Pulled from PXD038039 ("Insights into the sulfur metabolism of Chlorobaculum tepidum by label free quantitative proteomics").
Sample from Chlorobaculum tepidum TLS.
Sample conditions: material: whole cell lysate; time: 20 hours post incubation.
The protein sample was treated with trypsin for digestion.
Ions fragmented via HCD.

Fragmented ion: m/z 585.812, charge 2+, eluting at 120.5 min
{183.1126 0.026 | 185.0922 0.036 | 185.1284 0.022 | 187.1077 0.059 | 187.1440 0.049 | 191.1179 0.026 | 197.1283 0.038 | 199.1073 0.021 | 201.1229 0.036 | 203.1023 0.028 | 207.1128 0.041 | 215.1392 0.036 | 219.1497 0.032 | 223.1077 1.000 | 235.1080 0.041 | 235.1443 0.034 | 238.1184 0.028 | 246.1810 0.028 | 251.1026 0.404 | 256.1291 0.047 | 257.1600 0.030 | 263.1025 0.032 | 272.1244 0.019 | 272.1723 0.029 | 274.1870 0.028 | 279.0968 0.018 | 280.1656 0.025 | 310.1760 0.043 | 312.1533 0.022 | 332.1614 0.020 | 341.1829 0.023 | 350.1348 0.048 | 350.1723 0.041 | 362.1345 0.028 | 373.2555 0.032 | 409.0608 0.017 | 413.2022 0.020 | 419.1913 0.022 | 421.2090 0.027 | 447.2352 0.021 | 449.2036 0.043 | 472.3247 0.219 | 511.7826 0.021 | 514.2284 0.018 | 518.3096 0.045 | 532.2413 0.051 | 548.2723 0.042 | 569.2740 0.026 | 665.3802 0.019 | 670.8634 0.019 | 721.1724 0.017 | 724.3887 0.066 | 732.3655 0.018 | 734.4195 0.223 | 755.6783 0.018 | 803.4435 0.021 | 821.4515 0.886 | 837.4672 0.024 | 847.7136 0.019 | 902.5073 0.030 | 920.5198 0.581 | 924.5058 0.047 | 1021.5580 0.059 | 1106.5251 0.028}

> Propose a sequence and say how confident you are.
1) SYVSFDVVVR (confidence 99%)

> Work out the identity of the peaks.
a2: 223.1077
y7: 821.4515
y8: 920.5198
b2: 251.1026
y6: 734.4195
y4: 472.3247
int(VS): 187.1077
int(SFD): 350.1348
int(VSFD): 449.2036
int(SF): 235.1080
int(SF-CO): 207.1128
b3: 350.1723
int(FD): 263.1025
y3: 373.2555
y8-H2O: 902.5073
y2-NH3: 257.1600
y2: 274.1870
b4-H2O: 419.1913
y7-H2O: 803.4435
b3-H2O: 332.1614

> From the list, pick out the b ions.
b2 and b3.

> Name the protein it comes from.
Cysteine--tRNA ligase (cysS, Q8KAK2), residues 45 to 54.

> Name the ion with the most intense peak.
Peak m/z 223.1077 -> a2: the first 2 residues (SY), charge 1+, minus CO.